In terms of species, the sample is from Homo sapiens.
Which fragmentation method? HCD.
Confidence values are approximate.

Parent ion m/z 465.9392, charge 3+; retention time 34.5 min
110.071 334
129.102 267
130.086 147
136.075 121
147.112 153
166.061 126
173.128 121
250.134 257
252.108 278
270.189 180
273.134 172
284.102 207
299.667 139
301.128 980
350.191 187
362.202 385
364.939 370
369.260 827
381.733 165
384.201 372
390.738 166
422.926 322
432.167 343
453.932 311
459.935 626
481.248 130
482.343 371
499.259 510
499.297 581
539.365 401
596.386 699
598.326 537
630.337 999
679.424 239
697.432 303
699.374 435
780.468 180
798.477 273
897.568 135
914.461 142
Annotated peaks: 369.260 b3, 596.386 b6, 459.935 prec-H2O+++, 598.326 y5, 499.259 y4, 699.374 y6, 539.365 b5, 362.202 y3, 482.343 b4, 110.071 imm H, 697.432 b7, 252.108 HN internal, 798.477 b8, 129.102 y1-H2O, 250.134 y4++, 679.424 b7-H2O, 350.191 y6++, 270.189 b2, 780.468 b8-H2O, 390.738 b8-H2O++, 147.112 y1, 130.086 y1-NH3, 914.461 y9, 299.667 y5++, 481.248 y4-H2O
Candidate sequences:
- RIVLGGTTVHNTK [very strong, 99%]
Modifications: none
Molecular formula: C60H106N20O18
Error: -2.6 ppm
Bond coverage: 10 of 12
Organism: Homo sapiens
Order taken from the database: R1-I2, N11-T12